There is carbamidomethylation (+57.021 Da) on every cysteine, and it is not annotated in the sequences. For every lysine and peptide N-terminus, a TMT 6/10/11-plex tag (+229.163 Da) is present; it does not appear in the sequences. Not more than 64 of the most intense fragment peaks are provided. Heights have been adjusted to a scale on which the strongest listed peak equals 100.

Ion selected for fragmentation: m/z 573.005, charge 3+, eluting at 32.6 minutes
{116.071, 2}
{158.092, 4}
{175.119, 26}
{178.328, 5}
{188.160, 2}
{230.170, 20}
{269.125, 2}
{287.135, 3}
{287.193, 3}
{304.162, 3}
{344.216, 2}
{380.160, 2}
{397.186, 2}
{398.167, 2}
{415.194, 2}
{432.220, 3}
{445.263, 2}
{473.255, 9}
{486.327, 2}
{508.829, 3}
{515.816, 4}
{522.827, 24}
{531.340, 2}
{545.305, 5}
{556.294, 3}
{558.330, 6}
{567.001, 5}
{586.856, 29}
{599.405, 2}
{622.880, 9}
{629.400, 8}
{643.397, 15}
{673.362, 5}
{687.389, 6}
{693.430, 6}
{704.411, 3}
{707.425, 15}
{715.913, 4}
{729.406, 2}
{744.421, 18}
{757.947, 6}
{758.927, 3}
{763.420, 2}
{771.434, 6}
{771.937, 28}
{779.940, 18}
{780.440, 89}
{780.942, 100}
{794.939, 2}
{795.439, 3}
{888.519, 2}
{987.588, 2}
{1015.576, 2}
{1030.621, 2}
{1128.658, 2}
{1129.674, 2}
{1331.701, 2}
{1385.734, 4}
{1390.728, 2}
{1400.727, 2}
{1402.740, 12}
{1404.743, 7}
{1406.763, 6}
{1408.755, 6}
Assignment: GGETIKQLQER
Estimated probability: 0.99
Formula: C68[13C]8H131N19[15N]2O23
Theoretical neutral mass: 1715.9936 Da
Matched intensity: 35%
Bond coverage: 9 of 10
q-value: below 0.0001
Neutral mass: 1715.993 Da
Annotation: y1-NH3 = 158.092; y1 = 175.119; tag ion = 230.170; y2-NH3 = 287.135; b1 = 287.193; y2 = 304.162; b2 = 344.216; y3-NH3 = 415.194; y3 = 432.220; a3 = 445.263; b3 = 473.255; y6^2 = 515.816; b6^2 = 522.827; y4 = 545.305; b4-H2O = 556.294; precursor-H2O^3 = 567.001; b7^2 = 586.856; int IKQ = 599.405; y8^2 = 622.880; b8^2 = 643.397; y5 = 673.362; b5 = 687.389; b9^2 = 707.425; y10^2 = 715.913; y6 = 1030.621

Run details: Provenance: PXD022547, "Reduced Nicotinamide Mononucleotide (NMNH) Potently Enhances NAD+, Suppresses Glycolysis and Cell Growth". Biological source: Homo sapiens. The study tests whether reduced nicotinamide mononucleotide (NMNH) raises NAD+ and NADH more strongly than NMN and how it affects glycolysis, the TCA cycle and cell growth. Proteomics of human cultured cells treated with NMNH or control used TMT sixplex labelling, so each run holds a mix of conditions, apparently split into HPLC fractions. Sample conditions: material: cultured cells. Digestion protease: trypsin. Precursors were fragmented using HCD; instrument: Orbitrap Fusion Lumos.